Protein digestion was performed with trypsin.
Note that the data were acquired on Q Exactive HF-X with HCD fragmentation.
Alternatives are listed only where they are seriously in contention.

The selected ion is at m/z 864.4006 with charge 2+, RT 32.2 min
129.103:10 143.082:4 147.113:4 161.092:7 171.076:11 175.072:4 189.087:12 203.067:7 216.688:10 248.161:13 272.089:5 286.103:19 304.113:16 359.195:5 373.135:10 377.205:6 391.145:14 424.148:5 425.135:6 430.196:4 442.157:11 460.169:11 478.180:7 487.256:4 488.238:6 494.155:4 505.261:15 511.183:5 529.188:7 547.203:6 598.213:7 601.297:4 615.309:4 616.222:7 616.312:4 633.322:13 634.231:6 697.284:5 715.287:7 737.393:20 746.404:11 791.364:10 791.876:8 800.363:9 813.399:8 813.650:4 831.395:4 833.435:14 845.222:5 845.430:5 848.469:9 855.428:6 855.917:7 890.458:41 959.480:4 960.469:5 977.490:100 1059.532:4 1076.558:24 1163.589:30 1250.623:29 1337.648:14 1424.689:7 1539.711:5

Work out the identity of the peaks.
y1 +K at 147.113, y2 +T at 248.161, y3 +E at 377.205, y4 +Q at 505.261, y5 +Q at 633.322, y6 +L at 746.404, y7 +S at 833.435, y8 +G at 890.458, y9 +S at 977.490, y10 +V at 1076.558, y11 +S at 1163.589, y12 +S at 1250.623, y13 +S at 1337.648, y14 +S at 1424.689, y15 +D at 1539.711, b2 +ST at 189.087, b3 +D at 304.113, b4 +S at 391.145, b5 +S at 478.180, y1-H2O at 129.103, y3-H2O at 359.195, y4-H2O at 487.256, y4-NH3 at 488.238, y5-H2O at 615.309, y9-H2O at 959.480, y9-NH3 at 960.469, y10-NH3 at 1059.532, b2-H2O at 171.076, b3-H2O at 286.103, b4-H2O at 373.135, b5-H2O at 460.169, b6-H2O at 547.203, b7-H2O at 634.231, a2 at 161.092, internal SS at 175.072, internal DS at 203.067

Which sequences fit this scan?
STDSSSSVSGSLQQETK
P(correct): 99%

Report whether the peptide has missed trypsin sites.
Count: 0.

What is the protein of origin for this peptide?
Caspase activity and apoptosis inhibitor 1 (Caap1, Q8VDY9), residues 68 to 84.

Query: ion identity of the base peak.
The ion y9 gives the peak at m/z 977.490; it corresponds to the last 9 residues (SGSLQQETK), charge 1+.

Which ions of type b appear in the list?
b2, b3, b4 and b5.